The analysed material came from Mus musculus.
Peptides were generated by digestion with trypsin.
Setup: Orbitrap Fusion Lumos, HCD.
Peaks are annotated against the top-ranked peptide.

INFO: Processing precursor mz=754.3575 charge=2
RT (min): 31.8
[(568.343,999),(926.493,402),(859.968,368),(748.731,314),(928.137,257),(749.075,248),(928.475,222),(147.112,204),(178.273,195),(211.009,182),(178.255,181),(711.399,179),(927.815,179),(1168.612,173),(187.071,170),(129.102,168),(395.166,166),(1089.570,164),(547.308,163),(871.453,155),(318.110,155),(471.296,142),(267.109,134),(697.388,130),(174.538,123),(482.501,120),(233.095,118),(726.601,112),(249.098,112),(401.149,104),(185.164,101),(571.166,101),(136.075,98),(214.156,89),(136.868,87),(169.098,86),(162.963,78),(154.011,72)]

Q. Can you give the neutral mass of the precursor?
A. The m/z less the proton mass (1.00728), all multiplied by 2, is 1506.700 Da.

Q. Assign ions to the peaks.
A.
y1: 147.11
y4: 471.30
y5: 568.34
y6: 697.39
y8: 926.49
y9: 1089.57
b2: 187.07
b3: 318.11
y1-H2O: 129.10
b4-H2O: 401.15
immonium Y: 136.08

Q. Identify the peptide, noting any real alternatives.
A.
1. GEMTYTQEPPVQK (very high)

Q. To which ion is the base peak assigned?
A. m/z 568.343 corresponds to y5, i.e. the last 5 residues (PPVQK), charge 1+.

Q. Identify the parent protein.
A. Oxysterol-binding protein-related protein 3 (Osbpl3, Q9DBS9), residues 42 to 54 (not unique: other genes encoding it, 1).

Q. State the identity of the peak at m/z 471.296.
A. The peak at m/z 471.296 is y4: the last 4 residues (PVQK), charge 1+.